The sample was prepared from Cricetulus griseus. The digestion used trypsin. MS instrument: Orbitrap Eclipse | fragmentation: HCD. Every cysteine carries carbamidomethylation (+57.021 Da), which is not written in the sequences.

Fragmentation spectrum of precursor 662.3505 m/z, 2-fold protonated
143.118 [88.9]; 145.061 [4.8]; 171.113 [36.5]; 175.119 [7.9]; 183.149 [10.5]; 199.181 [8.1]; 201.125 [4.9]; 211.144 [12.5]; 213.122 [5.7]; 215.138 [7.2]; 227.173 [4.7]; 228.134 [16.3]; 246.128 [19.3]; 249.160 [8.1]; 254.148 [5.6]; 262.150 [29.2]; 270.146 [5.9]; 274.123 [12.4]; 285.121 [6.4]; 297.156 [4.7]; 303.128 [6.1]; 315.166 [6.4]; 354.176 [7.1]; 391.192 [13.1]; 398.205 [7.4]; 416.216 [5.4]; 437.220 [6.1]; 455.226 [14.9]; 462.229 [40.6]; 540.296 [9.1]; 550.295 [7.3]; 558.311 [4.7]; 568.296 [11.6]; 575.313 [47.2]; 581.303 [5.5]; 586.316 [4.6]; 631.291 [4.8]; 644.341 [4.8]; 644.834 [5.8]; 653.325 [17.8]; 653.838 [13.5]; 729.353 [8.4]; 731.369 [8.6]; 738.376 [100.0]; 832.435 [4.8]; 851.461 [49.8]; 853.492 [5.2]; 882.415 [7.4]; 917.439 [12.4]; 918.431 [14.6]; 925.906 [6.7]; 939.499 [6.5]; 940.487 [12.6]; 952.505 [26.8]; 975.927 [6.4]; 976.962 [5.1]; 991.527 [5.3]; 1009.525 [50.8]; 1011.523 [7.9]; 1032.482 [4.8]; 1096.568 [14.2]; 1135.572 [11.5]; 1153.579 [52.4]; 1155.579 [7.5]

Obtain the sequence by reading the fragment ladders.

The neutral mass calculated from the precursor m/z 662.3505 and charge 2+ is 1322.686 Da.

The y series is read from the C-terminus and starts from water plus a proton (19.018):
y1 175.119: +156.101 = R
y2 262.150: +87.031 = S
y3 391.192: +129.042 = E
y4 462.229: +71.037 = A
y5 575.313: +113.084 = L/I
y6 738.376: +163.063 = Y
y7 851.461: +113.085 = L/I
y8 952.505: +101.044 = T
y9 1009.525: +57.020 = G
y10 1096.568: +87.043 = S
y11 1153.579: +57.011 = G
Last y ion to MH+: 170.11 = a gap, perhaps A + V, or G + L/I

Beginning at a proton (1.007), read the b ions from the N-terminus:
b2 171.113: +170.106 = a gap, perhaps A + V, or G + L/I
b3 228.134: +57.021 = G
b4 315.166: +87.032 = S
b 586.316: +271.150 = an unresolved gap

Reading, N- to C-terminus: [gap 170.106]GSGTLYLAESR (unresolved stretches are given as masses). L is written for L/I.

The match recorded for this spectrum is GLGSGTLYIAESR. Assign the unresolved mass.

GL weighs 170.106, for the gap of 170.106.
Whole peptide: calculated 1322.683 Da, measured 1322.686.

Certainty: confident, 99%
Assigned peaks:
143.12: a2+
145.06: GS internal
171.11: b2+
175.12: y1+
215.14: TL internal
228.13: b3+
262.15: y2+
297.16: b4-H2O+
303.13: GSGT internal
315.17: b4+
354.18: b5-H2O+
391.19: y3+
455.23: b6-H2O+
462.23: y4+
568.30: y11-H2O++
575.31: y5+
586.32: b7+
653.84: prec-NH3++
731.37: b8-H2O+
738.38: y6+
851.46: y7+
952.51: y8+
991.53: y9-H2O+
1009.53: y9+
1096.57: y10+
1135.57: y11-H2O+
1153.58: y11+